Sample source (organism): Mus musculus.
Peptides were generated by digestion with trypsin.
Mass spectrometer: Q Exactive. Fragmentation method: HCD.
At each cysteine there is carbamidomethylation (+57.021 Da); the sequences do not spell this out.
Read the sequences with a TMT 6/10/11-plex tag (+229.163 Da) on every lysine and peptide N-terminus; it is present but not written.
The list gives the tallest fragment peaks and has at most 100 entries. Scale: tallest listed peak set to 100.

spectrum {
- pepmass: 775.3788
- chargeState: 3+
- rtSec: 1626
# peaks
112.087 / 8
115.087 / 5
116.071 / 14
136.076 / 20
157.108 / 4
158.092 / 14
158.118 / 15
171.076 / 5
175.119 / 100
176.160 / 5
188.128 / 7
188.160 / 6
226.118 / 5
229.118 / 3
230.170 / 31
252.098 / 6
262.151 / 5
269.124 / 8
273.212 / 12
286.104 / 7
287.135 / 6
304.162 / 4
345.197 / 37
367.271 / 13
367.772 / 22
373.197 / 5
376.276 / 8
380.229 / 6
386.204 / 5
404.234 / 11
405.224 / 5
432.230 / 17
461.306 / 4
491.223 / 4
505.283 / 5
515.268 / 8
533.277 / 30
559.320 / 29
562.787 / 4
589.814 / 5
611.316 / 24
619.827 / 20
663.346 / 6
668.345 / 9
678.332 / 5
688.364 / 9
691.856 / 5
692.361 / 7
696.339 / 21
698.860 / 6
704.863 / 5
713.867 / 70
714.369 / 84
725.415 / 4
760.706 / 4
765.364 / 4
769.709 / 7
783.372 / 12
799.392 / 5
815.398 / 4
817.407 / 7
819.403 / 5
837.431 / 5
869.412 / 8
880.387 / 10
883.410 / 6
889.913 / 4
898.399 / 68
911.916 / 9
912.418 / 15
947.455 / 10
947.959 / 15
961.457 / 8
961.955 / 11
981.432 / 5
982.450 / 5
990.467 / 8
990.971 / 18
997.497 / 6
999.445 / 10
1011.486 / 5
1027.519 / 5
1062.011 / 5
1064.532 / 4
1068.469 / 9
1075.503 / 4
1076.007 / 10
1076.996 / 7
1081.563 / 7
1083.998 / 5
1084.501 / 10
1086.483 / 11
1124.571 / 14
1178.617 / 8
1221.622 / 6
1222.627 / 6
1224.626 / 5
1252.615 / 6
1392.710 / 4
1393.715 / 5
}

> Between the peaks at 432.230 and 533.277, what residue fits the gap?
The match is threonine (T): gap 101.047, residue mass 101.048.

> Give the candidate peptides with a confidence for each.
DSTYSDTSPPAREEGVVER, probability 99%

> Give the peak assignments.
y1 175.119; y2 304.162; y5 559.320; y6 688.364; y7 817.407; y11^2 619.827; y12^2 663.346; y13^2 713.867; y18^2 990.467; b1 345.197; b2 432.230; b3 533.277; b4 696.339; b5 783.372; b6 898.399; b7 999.445; b8 1086.483; b14^2 883.410; b15^2 911.916; b16^2 961.457; b18^2 1075.503; y1-18 157.108; y1-17 158.092; y2-17 287.135; y3-17 386.204; y7-18 799.392; y9-17 1027.519; y10-17 1124.571; y10-17^2 562.787; y11-17 1221.622; y11-17^2 611.316; y13-18^2 704.863; b3-18 515.268; b4-18 678.332; b5-18 765.364; b6-18 880.387; b7-18 981.432; b8-18 1068.469; a2 404.234; a3 505.283; a4 668.345; prec-17^3 769.709; internal VE 229.118; imm R-17 112.087; imm Y 136.076; cleaved tag 230.170; y13^2 M+1 714.369; b15^2 M+1 912.418; b16^2 M+1 961.955; y11-17 M+1 1222.627

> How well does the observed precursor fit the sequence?
The calculated m/z equals 775.3783; accordingly, the error equals +0.6 ppm.

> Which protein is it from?
Voltage-gated potassium channel KCNC4 (Kcnc4, Q8R1C0), residues 521 to 539.